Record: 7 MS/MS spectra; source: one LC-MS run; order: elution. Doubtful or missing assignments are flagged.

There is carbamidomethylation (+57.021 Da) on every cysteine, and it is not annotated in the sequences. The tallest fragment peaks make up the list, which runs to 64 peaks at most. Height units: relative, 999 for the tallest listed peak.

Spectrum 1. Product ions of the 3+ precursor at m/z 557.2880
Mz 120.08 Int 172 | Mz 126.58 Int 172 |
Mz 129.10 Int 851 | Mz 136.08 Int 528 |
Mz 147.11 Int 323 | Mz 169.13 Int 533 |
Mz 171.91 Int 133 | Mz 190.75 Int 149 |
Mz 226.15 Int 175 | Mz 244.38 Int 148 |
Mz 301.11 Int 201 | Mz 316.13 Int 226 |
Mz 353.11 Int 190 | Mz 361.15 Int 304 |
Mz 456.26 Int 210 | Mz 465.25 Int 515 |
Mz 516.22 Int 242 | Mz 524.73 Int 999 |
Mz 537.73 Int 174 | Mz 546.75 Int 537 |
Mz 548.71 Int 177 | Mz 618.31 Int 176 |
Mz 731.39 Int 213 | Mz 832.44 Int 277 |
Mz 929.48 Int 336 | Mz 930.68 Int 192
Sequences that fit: none found
Precursor neutral mass: 1668.842 Da

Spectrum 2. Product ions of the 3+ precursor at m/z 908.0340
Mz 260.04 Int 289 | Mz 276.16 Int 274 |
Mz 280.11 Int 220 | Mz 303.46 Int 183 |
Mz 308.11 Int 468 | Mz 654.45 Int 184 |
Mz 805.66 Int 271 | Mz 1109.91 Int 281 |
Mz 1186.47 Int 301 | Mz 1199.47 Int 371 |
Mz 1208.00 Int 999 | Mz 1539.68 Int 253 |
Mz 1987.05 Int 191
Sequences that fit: unidentified
Precursor neutral mass: 2721.080 Da

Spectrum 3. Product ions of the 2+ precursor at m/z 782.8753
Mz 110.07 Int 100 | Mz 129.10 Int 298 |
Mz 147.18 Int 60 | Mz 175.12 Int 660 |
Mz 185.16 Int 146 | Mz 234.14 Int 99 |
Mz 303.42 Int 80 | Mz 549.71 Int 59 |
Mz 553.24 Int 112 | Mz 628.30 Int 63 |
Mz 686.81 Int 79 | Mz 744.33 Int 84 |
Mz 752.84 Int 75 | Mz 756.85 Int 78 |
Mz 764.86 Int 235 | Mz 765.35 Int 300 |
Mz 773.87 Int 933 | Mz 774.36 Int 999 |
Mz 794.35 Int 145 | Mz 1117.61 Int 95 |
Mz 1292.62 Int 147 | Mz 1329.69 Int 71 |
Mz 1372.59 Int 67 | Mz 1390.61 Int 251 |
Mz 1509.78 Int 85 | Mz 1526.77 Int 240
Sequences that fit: not identified
Precursor neutral mass: 1563.736 Da

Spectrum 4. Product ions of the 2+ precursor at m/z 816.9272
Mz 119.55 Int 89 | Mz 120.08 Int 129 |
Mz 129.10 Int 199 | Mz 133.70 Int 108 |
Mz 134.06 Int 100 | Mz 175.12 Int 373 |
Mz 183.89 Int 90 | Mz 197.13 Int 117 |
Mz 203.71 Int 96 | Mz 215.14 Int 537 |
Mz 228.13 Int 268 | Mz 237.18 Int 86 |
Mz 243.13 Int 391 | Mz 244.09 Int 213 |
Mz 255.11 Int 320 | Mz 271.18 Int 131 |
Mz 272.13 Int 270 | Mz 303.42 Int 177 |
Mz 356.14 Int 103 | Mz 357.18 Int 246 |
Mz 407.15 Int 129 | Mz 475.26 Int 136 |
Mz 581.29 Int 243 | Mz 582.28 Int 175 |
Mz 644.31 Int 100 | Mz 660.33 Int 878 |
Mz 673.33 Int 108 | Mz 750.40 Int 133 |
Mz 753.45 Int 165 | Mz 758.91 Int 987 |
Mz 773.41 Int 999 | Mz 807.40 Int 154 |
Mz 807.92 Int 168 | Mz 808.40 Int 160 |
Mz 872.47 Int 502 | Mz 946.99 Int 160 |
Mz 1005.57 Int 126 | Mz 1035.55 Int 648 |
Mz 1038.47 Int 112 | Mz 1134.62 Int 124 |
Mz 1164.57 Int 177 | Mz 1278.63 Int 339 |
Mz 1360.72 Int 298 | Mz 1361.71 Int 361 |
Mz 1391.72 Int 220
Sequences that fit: no reliable match
Precursor neutral mass: 1631.840 Da

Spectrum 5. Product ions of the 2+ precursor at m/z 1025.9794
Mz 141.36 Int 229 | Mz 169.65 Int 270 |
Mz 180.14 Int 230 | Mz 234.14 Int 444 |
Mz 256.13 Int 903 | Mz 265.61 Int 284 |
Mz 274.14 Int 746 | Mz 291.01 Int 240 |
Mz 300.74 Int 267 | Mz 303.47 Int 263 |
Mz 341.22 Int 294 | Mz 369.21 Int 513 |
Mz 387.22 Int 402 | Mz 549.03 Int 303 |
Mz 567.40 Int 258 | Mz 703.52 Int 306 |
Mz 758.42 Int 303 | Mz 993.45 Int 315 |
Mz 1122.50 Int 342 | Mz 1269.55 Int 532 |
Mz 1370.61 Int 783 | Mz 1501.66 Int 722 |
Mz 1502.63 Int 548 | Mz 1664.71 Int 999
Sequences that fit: none found
Precursor neutral mass: 2049.944 Da

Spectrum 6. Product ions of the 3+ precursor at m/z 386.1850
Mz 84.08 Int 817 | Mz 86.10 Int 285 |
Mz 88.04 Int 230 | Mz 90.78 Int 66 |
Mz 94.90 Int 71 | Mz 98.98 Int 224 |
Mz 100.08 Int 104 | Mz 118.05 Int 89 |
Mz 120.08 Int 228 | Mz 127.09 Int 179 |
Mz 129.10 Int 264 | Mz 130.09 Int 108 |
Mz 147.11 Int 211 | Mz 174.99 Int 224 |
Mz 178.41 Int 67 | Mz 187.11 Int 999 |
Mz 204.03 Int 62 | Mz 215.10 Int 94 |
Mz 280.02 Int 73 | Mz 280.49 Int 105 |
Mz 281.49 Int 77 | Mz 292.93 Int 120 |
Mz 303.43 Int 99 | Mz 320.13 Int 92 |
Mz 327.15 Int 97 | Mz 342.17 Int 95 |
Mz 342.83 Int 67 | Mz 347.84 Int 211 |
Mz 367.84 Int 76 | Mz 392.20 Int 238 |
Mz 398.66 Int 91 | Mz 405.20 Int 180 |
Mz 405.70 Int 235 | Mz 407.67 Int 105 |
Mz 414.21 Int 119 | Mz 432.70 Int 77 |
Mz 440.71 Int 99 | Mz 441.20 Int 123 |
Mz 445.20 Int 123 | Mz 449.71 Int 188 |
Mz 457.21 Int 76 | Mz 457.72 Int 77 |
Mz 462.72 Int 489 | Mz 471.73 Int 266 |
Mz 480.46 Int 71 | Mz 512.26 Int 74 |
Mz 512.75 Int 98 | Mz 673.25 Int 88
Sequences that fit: no reliable match
Precursor neutral mass: 1155.533 Da

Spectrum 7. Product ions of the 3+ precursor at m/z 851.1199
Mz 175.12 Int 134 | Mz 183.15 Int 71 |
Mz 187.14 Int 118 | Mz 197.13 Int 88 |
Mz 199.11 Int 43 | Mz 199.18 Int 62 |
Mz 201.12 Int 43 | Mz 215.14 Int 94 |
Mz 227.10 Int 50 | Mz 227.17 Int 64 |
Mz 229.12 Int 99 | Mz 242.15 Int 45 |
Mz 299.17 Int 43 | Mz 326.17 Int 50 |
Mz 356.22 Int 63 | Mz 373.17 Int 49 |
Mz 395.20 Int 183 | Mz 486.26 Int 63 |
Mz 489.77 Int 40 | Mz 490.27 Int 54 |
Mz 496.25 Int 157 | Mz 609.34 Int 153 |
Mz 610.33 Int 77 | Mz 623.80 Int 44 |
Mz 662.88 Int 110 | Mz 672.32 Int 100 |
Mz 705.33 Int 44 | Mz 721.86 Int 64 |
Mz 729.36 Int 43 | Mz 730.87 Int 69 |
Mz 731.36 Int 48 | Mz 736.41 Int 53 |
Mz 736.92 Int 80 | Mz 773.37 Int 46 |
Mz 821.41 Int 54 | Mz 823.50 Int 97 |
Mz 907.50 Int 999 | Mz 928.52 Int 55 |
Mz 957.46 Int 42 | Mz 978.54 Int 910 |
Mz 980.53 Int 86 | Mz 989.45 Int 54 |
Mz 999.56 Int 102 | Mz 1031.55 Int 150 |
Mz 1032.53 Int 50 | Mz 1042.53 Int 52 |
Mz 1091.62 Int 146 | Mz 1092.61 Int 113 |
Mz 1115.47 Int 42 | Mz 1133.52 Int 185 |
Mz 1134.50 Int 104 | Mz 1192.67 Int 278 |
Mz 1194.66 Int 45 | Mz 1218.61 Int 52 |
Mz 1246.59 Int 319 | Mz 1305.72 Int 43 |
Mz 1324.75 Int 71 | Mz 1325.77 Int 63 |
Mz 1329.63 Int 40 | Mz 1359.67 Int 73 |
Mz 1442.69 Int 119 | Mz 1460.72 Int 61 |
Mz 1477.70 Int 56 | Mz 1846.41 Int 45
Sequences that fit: not identified
Precursor neutral mass: 2550.338 Da

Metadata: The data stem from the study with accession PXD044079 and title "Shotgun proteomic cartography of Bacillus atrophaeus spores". Sample from Bacillus atrophaeus ATCC 9372. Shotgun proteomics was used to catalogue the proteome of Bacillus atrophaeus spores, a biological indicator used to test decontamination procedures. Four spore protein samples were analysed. Sample details: strain: ATCC 9372; material: spores; extract: SDS-PAGE single band, trypsin digest. Protease for the digest: trypsin. For these measurements the instrument was Q Exactive HF.